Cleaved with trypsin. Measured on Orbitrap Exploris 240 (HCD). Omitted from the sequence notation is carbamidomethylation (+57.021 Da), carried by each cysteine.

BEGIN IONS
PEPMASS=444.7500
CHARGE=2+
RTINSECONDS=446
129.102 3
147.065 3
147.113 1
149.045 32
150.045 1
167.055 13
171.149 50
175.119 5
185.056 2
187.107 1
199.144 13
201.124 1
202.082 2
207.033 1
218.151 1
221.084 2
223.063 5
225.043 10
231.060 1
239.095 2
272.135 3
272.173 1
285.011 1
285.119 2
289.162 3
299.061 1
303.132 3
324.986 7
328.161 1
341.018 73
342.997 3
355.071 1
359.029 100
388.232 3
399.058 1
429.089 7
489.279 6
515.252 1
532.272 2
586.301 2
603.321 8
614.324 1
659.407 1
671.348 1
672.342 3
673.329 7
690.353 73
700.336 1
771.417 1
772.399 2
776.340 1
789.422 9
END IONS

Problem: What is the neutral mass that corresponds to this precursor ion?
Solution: The value is 887.485 Da, the product of (m/z − 1.00728) and 2.

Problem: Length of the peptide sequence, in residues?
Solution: Peptide length = 8 residues.

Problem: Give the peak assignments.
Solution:
- y1, 175.119
- y2, 289.162
- y3, 388.232
- y4, 489.279
- y5, 603.321
- y6, 690.353
- y7, 789.422
- b2, 199.144
- y2-NH3, 272.135
- y6-H2O, 672.342
- y6-NH3, 673.329
- y7-H2O, 771.417
- y7-NH3, 772.399
- a2, 171.149
- internal SNT-H2O, 285.119
- internal SNT, 303.132

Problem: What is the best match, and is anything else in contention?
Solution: VVSNTVNR
Estimated probability: 99%
Alternatives: nothing close

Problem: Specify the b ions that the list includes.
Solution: b2.

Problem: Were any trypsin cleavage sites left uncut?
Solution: None were missed.

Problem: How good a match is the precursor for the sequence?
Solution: m/z calculated: 444.7485. Resulting error: +3.3 ppm.

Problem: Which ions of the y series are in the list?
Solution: y1, y2, y3, y4, y5, y6 and y7.